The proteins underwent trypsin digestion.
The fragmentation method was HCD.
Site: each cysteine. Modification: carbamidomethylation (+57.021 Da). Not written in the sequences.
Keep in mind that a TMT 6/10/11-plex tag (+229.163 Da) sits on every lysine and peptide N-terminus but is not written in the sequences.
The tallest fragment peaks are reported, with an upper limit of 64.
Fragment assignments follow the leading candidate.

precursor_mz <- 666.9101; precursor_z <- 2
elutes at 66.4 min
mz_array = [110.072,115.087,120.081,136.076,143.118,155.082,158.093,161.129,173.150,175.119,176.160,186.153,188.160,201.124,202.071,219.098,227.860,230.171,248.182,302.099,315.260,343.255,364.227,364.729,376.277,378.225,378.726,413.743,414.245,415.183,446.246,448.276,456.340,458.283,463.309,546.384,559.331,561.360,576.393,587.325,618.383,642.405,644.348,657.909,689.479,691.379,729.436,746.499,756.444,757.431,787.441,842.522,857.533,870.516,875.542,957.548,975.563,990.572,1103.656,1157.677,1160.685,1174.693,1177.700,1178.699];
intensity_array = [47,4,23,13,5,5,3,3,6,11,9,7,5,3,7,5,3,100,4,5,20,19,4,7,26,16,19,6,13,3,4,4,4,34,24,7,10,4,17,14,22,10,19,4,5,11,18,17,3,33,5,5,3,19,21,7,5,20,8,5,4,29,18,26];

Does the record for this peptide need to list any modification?
No, none to report.

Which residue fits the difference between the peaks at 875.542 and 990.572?
That is a gap of 115.030, so it matches aspartate (D) (residue mass 115.027).

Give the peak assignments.
376.277  y1+
463.309  y2+
576.393  y3+
689.479  y4+
746.499  y5+
875.542  y6+
990.572  y7+
343.255  b1+
458.283  b2+
587.325  b3+
644.348  b4+
757.431  b5+
870.516  b6+
957.548  b7+
857.533  y6-H2O+
315.260  a1+
559.331  a3+
729.436  a5+
842.522  a6+
657.909  precursor-H2O++
302.099  int(DEG)
415.183  int(DEGL)
230.171  whole tag

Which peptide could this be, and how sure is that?
IDEGLLSK
Reliability: 99%

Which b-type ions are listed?
b1, b2, b3, b4, b5, b6 and b7.